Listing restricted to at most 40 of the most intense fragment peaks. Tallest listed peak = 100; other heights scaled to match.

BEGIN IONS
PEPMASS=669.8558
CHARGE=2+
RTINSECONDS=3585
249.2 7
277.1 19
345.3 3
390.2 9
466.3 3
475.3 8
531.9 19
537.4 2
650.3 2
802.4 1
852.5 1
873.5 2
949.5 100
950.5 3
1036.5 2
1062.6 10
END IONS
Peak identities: 466.3 [y4+] | 537.4 [y5+ +A] | 949.5 [y9+] | 475.3 [y9++] | 1062.6 [y10+ +I] | 531.9 [y10++] | 277.1 [b2+ +LY] | 390.2 [b3+ +I] | 802.4 [b7+] | 873.5 [b8+ +A] | 1036.5 [b9+ +Y] | 249.2 [a2+] | 950.5 [y9+ isotope]
Potential peptides: {"LYIPSDLAYGAR": "very strong, 99%"}
Modifications: none
Chemical formula: C62H95N15O18
Monoisotopic mass: 1337.6980 Da
Explained intensity: 97%
Bonds covered: 5 of 11
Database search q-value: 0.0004
Precursor neutral mass: 1337.697 Da
Order taken from the database: L1-Y2, P4-L7, G10-R12

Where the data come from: Sample origin: Bacteroides thetaiotaomicron. Bacteroides thetaiotaomicron strain 3731 was grown on seaweed-derived carrageenan or galactose as the sole carbon source, in triplicate. Soluble, secreted and membrane proteomes were enriched and analysed by LC-MS/MS to find proteins used in seaweed polysaccharide degradation. Protein cleavage by trypsin. These are CID spectra acquired on LTQ Orbitrap Classic. Fragment masses are of low resolution, good to about 0.5 m/z.